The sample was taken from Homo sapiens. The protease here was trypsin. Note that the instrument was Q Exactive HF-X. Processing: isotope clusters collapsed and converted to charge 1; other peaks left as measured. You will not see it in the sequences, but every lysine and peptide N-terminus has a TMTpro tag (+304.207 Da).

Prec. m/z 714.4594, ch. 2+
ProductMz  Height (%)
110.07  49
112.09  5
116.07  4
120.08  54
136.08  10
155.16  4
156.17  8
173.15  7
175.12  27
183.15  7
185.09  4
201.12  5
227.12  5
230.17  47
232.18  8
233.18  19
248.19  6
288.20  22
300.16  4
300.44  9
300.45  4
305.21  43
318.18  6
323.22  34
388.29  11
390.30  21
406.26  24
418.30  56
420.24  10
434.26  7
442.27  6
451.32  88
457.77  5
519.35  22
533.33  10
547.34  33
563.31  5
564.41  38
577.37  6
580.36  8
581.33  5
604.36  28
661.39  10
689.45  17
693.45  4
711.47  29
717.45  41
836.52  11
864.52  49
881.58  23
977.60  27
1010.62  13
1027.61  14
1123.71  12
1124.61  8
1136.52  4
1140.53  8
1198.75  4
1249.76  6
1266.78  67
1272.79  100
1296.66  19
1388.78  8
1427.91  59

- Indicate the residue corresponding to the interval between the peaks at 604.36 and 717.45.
  Spacing 113.09 -> leucine or isoleucine (L/I), residue mass 113.08.

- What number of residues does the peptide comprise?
  The peptide has 7 residues.

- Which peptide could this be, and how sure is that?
  1. LEGLFLK [almost certain]

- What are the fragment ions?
  y1 (451.32); y2 (564.41); y3 (711.47); y5 (881.58); y6 (1010.62); b1 (418.30); b2 (547.34); b3 (604.36); b4 (717.45); b5 (864.52); b6 (977.60); a1 (390.30); a2 (519.35); a4 (689.45); a5 (836.52); precursor (1427.91); internal EGL (300.16); internal GLF (318.18); imm(F) (120.08); intact tag (305.21)

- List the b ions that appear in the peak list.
  b1, b2, b3, b4, b5 and b6.

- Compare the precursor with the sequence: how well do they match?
  Since the calculated m/z is 714.4595, the error works out to -0.2 ppm.

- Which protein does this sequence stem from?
  Zinc finger protein 148 (ZNF148, Q9UQR1), residues 7 to 13.

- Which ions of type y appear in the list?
  y1, y2, y3, y5 and y6.